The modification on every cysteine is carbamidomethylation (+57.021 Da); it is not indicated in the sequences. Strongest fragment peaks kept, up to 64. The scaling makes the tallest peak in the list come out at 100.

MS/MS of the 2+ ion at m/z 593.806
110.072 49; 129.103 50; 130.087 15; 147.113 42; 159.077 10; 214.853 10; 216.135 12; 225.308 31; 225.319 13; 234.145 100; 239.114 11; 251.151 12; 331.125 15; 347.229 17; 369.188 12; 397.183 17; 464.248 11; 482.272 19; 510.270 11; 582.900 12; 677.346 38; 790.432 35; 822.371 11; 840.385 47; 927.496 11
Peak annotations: y1 +K 147.113; y2 +S 234.145; y3 +I 347.229; y6 +TND 677.346; y7 +L 790.432; y8 +H 927.496; y8²⁺ 464.248; b2 +TG 159.077; b4 +TH 397.183; b5 +L 510.270; b8 +TND 840.385; y1-H2O 129.103; y1-NH3 130.087; y2-H2O 216.135; b8-H2O 822.371; a4 369.188; a5 482.272; int TH 239.114; int HL 251.151; int TND 331.125; Imm-H 110.072
What it could be:
#1 TGTHLTNDISK: near certain
Calculated monoisotopic mass: 1185.5990 Da
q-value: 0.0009
Protein match: Sterol-4-alpha-carboxylate 3-dehydrogenase, decarboxylating (Nsdhl, Q9R1J0)
Position in protein: 15-25
Precursor neutral mass: 1185.597 Da
Termini: one end was not made by the enzyme

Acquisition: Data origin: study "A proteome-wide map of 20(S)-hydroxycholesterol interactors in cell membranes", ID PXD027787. Sampled organism(s): Mus musculus. Experimental condition: strain: NIH3T3; material: cell lysate; extract: biotinylated 20(S)-hydroxycholesterol probe pulldown. The enzyme used for digestion was trypsin. The fragments were produced by HCD.